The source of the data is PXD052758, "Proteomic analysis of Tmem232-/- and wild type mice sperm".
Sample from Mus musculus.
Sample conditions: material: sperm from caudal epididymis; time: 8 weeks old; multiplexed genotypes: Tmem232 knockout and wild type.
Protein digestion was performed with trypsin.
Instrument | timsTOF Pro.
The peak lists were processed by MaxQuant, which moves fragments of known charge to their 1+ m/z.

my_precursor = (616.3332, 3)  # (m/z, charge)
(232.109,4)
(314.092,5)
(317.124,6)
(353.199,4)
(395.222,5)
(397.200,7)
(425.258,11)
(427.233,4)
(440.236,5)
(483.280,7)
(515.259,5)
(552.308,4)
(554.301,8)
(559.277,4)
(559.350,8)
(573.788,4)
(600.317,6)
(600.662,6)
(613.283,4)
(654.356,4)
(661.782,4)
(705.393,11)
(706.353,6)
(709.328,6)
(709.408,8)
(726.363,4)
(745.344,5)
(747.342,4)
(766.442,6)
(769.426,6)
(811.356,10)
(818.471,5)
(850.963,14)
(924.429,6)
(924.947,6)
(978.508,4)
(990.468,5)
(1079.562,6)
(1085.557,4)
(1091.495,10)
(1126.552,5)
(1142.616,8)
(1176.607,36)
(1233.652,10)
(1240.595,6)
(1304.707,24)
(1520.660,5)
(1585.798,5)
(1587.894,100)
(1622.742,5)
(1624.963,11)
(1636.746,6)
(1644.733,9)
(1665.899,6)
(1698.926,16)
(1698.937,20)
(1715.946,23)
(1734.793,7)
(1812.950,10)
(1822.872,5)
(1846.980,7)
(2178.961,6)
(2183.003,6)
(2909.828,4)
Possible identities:
#1 MQGLLKPTC[+57.0215]LYGQLPK 99%
Mass error: -3.6 ppm
Explained intensity: 51%
Backbone bonds with an ion: 11 of 15
Peptide ends: one end was not made by the enzyme
Order not shown by the fragments: Y11-P15
Peak assignments: 705.393 y6, 353.199 y6^2, 818.471 y7, 978.508 y8, 1079.562 y9, 1176.607 y10, 1304.707 y11, 709.408 y12^2, 1587.894 y14, 1715.946 y15, 317.124 b3, 515.259 b9^2, 1142.616 b10, 850.963 b15^2, 1698.926 y15-NH3, 654.356 b6-NH3, 1585.798 b14-H2O, 232.109 a2, 1846.980 prec